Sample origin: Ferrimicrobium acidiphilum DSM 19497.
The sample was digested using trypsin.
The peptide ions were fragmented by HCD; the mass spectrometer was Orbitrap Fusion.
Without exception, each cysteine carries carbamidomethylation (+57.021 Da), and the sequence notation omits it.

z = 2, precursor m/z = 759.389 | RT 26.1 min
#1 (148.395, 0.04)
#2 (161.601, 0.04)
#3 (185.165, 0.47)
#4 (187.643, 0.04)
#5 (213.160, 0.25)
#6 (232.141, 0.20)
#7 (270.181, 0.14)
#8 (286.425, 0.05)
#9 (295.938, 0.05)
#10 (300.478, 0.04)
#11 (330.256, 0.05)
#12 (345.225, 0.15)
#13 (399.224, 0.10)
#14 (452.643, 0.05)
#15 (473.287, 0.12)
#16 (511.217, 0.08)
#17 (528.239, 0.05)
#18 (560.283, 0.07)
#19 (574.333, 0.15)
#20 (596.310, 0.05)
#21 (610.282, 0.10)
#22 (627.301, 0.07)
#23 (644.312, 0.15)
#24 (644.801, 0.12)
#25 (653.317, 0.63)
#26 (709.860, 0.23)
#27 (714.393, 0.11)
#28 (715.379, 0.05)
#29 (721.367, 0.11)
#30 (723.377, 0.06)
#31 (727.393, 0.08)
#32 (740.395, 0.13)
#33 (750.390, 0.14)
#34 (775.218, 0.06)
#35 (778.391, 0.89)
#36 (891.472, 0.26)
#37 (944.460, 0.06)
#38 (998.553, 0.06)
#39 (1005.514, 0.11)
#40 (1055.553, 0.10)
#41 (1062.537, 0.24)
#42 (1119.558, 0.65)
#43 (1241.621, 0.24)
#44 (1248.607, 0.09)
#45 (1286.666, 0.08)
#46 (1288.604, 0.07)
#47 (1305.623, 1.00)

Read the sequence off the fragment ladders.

From precursor m/z 759.389 and charge 2+, the neutral mass comes to 1516.763 Da.

The y ions, taken from the C-terminus, build up from water plus a proton (19.018):
y2 232.141: +213.123 = a gap, perhaps G + R, or N + V
y3 345.225: +113.084 = L/I
y4 473.287: +128.062 = Q
y5 574.333: +101.046 = T
y6 721.367: +147.034 = M(+15.99)
y7 778.391: +57.024 = G
y8 891.472: +113.081 = L/I
y9 1005.514: +114.042 = N
y10 1062.537: +57.023 = G
y11 1119.558: +57.021 = G
y12 1248.607: +129.049 = E
y13 1305.623: +57.016 = G
Mass difference, last y ion to MH+: 212.15 = a gap, perhaps L/I + V

b series from the N-terminal end, starting value H+ (1.007):
b2 213.160: +212.153 = a gap, perhaps L/I + V
b3 270.181: +57.021 = G
b4 399.224: +129.043 = E
b(n) 740.395: +341.171 = an open gap
b(n) 944.460: +204.065 = a gap, perhaps G + M(+15.99)

Sequence with mass gaps: <212.153>GEGGNLGM[Oxidation]TQL<213.123>. Mass does not tell L from I, so L stands for either.

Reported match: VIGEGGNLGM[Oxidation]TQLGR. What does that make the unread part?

212.153 Da is VI, whose residues add up to 212.152.
213.123 Da is GR, whose residues add up to 213.123.
The peptide's calculated mass is 1516.767 Da.

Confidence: 99%
Fragment annotation: 185.17 a2; 213.16 b2; 232.14 y2; 270.18 b3; 345.23 y3; 399.22 b4; 473.29 y4; 560.28 y11²⁺; 574.33 y5; 610.28 b7-NH3; 644.31 y13-H2O²⁺; 644.80 y13-NH3²⁺; 653.32 y13²⁺; 709.86 y14²⁺; 714.39 y7-CH4SO; 721.37 y6; 727.39 precursor-CH4SO²⁺; 740.40 b8; 750.39 precursor-H2O²⁺; 778.39 y7; 891.47 y8; 944.46 b10; 1005.51 y9; 1055.55 y11-CH4SO; 1062.54 y10; 1119.56 y11; 1241.62 y13-CH4SO; 1248.61 y12; 1288.60 y13-NH3; 1305.62 y13